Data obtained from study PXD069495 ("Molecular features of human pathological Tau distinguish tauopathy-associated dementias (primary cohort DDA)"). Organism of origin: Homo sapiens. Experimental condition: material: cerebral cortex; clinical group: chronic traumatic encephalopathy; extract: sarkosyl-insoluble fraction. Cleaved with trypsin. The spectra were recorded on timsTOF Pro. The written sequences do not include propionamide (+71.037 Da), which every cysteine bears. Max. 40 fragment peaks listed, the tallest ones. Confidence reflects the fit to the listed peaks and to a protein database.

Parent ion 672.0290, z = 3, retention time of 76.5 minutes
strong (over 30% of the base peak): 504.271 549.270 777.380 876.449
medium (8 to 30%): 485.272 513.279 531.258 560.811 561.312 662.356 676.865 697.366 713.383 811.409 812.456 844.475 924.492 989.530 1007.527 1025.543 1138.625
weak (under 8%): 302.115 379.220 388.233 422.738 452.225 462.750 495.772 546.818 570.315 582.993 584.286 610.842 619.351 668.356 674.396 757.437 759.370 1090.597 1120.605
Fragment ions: 302.115 -> internal-PGM(ox); 462.750 -> b8^2+; 485.272 -> y5-64; 504.271 -> b9-18^2+; 513.279 -> b9^2+; 531.258 -> y5-18; 549.270 -> y5; 560.811 -> b10-18^2+; 561.312 -> internal-PHVLN; 584.286 -> b5; 610.842 -> b11-17^2+; 619.351 -> b11^2+; 662.356 -> y6; 668.356 -> b12-17^2+; 674.396 -> internal-PHVLNL; 676.865 -> b12^2+; 697.366 -> b6; 713.383 -> y7-64; 759.370 -> y7-18; 777.380 -> y7; 811.409 -> b7; 812.456 -> y8-64; 876.449 -> y8; 924.492 -> b8; 989.530 -> y9; 1007.527 -> b9-18; 1025.543 -> b9; 1120.605 -> b10-18; 1138.625 -> b10
Best candidate: YSPHVLNLTLVDLPGM(ox)TK
Probability correct: 55%
Also possible: YSPHVLNLTLVDLP(ox)GMTK (prob. 40%)
Organism: Homo sapiens